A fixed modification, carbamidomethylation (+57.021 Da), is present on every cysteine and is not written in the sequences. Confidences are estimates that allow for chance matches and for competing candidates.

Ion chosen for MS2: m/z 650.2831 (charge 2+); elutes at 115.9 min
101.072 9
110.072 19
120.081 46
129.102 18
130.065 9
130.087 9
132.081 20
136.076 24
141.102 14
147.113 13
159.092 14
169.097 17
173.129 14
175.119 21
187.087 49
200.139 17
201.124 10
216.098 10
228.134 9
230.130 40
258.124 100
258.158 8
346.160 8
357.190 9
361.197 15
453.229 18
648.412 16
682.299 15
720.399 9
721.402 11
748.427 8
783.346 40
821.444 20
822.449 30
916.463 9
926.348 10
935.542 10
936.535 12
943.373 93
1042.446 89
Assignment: AWVCTNDMFR (confidence 0.99)
Formula: C56H82N16O16S2 | Share of listed intensity explained: 55% | Backbone bonds with an ion: 6 of 9 | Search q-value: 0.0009 | Specificity: one end was not made by the enzyme | Residues whose order the peaks leave open: A1-W2, N6-D7, M8-F9
Peak labels: {"y1": 175.119, "y3": 453.229, "y5": 682.299, "y6": 783.346, "y7": 943.373, "y8": 1042.446, "b2": 258.124, "b3": 357.190, "y7-NH3": 926.348, "a2": 230.130, "TN internal": 216.098, "immonium F": 120.081, "immonium W": 159.092}

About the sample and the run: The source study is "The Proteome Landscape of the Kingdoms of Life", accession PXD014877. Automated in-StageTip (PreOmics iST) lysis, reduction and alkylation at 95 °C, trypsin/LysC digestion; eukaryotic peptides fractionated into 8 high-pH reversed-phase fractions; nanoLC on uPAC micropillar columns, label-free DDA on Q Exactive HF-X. Sample conditions: organism: Gallus gallus; fraction: high-pH fraction 7. enzyme=trypsin. Fragmentation was done with HCD.